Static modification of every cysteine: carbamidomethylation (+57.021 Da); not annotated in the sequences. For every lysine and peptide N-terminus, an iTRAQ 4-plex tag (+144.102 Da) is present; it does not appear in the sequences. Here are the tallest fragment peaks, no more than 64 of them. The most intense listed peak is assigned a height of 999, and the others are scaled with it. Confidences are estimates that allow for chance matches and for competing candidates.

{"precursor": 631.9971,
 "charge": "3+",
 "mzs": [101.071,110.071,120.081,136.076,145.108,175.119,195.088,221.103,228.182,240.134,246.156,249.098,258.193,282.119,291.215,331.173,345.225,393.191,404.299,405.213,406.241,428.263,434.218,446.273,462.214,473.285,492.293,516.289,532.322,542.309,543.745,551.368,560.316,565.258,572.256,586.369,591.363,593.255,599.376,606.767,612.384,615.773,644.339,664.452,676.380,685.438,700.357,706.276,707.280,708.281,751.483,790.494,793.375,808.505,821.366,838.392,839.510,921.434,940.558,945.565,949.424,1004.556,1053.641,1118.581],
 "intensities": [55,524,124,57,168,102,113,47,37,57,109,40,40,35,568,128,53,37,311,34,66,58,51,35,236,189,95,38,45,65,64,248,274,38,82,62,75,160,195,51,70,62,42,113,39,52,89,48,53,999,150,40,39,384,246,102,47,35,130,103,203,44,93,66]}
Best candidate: GEMMDLQHGSLFLK - 99%
Modified residues: only the fixed ones | Monoisotopic mass: 1892.9732 Da | Bonds covered: 12 of 13 | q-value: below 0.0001 | Source protein: L-lactate dehydrogenase A chain (Ldha, P06151) | Protein positions: 60-73 | Species: Mus musculus
Peak labels: 101.071 -> Imm-Q, 110.071 -> Imm-H, 120.081 -> Imm-F, 145.108 -> intact tag, 195.088 -> int. HG, 282.119 -> int. HGS, 291.215 -> y1, 331.173 -> b2, 404.299 -> y2, 405.213 -> int. GSLF, 434.218 -> a3, 462.214 -> b3, 473.285 -> y7^2, 543.745 -> b8^2, 551.368 -> y3, 565.258 -> a4, 572.256 -> b9^2, 593.255 -> b4, 606.767 -> b10-H2O^2, 615.773 -> b10^2, 664.452 -> y4, 708.281 -> b5, 751.483 -> y5, 790.494 -> y6-H2O, 793.375 -> a6, 808.505 -> y6, 821.366 -> b6, 921.434 -> a7, 945.565 -> y7, 949.424 -> b7

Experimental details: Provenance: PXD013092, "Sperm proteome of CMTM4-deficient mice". Organism: Mus musculus. Experimental condition: material: sperm; itraq mix: Cmtm4 knockout and wild type. The proteins had been digested by trypsin. The measurements were made on Q Exactive.